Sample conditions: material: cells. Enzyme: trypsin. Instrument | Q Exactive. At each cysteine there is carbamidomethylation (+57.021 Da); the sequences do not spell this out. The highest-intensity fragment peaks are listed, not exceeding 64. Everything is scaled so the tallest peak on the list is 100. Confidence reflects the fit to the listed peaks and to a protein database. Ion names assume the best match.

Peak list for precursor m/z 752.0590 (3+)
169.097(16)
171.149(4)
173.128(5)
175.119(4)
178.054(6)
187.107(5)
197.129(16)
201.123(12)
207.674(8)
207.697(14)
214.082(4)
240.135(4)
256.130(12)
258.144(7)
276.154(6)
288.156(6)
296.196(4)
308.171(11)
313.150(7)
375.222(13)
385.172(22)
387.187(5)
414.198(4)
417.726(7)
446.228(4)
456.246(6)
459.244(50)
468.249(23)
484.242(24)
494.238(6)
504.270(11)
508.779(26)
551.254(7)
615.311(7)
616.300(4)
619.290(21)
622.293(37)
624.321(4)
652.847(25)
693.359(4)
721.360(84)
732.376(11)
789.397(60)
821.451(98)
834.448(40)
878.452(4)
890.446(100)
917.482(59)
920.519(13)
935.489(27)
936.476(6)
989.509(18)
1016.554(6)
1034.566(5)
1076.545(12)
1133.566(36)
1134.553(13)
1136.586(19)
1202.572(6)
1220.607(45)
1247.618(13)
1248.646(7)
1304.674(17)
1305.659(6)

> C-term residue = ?
Lysine (K)

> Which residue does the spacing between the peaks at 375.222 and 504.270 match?
The match is glutamate (E): gap 129.048, residue mass 129.043.

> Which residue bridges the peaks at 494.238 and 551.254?
Gap of 57.016 observed, consistent with residue mass 57.021 for glycine (G).

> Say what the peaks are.
276.154 y2 +EK, 375.222 y3 +V, 504.270 y4 +E, 619.290 y5 +D, 732.376 y6 +L, 789.397 y7 +G, 890.446 y8 +T, 989.509 y9 +V, 1076.545 y10 +S, 1133.566 y11 +G, 1220.607 y12 +S, 308.171 b3 +AVH, 494.238 b5 +AD, 551.254 b6 +G, 622.293 b7 +A, 721.360 b8 +V, 834.448 b9 +L, 417.726 b9²⁺, 935.489 b10 +T, 468.249 b10²⁺, 1034.566 b11 +V, 258.144 y2-H2O, 917.482 b10-H2O, 459.244 b10-H2O²⁺, 1016.554 b11-H2O, 508.779 b11-H2O²⁺, 624.321 b14-H2O²⁺, 169.097 VS-H2O internal, 173.128 TV-CO internal, 187.107 VS internal, 201.123 TV internal, 288.156 TVS internal, 387.187 TGLD internal

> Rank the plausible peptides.
AVHADGAVLTVSGSVTGLDEVEK
Confidence in the match: firm, 99%
Other contenders: none in contention

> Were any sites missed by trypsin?
None were missed.